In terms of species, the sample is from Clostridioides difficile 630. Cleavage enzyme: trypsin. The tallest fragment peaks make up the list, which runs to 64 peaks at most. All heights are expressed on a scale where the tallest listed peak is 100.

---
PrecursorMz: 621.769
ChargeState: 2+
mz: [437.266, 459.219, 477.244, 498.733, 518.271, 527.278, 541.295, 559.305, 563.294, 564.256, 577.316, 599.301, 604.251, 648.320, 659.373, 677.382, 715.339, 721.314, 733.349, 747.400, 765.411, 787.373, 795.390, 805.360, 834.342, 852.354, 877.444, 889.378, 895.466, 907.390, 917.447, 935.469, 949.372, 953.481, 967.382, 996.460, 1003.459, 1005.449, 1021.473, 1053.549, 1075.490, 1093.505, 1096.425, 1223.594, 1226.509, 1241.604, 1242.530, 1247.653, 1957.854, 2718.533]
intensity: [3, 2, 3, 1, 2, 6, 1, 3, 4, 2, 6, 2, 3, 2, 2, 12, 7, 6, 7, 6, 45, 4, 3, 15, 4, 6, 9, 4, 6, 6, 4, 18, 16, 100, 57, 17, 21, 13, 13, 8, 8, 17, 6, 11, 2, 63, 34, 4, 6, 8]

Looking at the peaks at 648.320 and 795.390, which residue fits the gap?
Observed difference: 147.070. Matching residue: phenylalanine (F). Residue mass: 147.068.

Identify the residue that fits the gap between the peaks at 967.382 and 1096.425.
The residue mass of glutamate (E) is 129.043, which matches the gap of 129.043.

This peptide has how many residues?
It has 10 residues.

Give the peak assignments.
498.733 = y8^2; 564.256 = y9^2; 648.320 = y5; 795.390 = y6; 834.342 = b7-H2O; 852.354 = b7; 949.372 = b8-H2O; 967.382 = b8; 996.460 = y8; 1096.425 = b9; 1242.530 = parent

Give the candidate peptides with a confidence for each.
DMSNFEKDEK
Estimated probability: 99%
Lower-ranked matches: none in contention